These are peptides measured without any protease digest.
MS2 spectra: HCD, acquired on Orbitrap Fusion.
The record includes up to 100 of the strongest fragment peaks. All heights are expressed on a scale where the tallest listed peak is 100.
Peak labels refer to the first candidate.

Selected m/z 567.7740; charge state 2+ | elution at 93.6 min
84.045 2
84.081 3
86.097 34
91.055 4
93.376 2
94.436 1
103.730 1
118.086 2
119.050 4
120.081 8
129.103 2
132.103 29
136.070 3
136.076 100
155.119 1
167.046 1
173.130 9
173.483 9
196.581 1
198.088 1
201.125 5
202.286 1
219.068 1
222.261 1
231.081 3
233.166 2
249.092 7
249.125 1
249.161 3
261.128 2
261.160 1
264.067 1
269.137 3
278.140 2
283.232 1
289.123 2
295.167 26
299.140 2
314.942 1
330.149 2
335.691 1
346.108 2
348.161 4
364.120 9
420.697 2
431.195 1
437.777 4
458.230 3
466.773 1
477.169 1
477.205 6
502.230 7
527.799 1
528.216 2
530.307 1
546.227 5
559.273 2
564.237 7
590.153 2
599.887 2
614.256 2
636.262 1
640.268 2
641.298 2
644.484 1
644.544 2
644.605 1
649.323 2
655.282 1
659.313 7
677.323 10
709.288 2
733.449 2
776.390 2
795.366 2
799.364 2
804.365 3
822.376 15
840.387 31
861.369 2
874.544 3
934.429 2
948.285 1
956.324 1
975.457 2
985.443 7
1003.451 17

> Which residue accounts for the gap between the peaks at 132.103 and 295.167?
Gap: 163.064 | Match: tyrosine (Y) | Residue mass: 163.063

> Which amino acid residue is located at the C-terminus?
L/I = leucine or isoleucine.

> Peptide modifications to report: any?
Yes. Modification(s): oxidation on M3.

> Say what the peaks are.
132.103 is y1 +L, 295.167 is y2 +Y, 458.230 is y3 +Y, 934.429 is y7, 201.125 is b2 +SI, 348.161 is b3 +M(ox), 564.237 is b5 +TD, 677.323 is b6 +L, 840.387 is b7 +Y, 1003.451 is b8 +Y, 330.149 is b3-H2O, 431.195 is b4-H2O, 546.227 is b5-H2O, 659.313 is b6-H2O, 776.390 is b7-CH4SO, 822.376 is b7-H2O, 985.443 is b8-H2O, 173.130 is a2, 649.323 is a6, 975.457 is a8, 231.081 is int(M(ox)T-H2O), 249.092 is int(M(ox)T), 261.128 is int(IM(ox)), 346.108 is int(M(ox)TD-H2O), 364.120 is int(M(ox)TD), 477.205 is int(IM(ox)TD), 86.097 is immonium L/I, 136.076 is immonium Y

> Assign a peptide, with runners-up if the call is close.
SIM(ox)TDLYYL
How sure: confident, 99%
Other contenders: nothing close

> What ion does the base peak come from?
The peak at m/z 136.076 is immonium Y: the immonium ion of tyrosine.

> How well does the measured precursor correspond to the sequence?
The computed m/z is 567.7730; the error is therefore +1.7 ppm.

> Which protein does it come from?
Alpha-(1,6)-fucosyltransferase (FUT8, Q9BYC5), residues 162 to 170.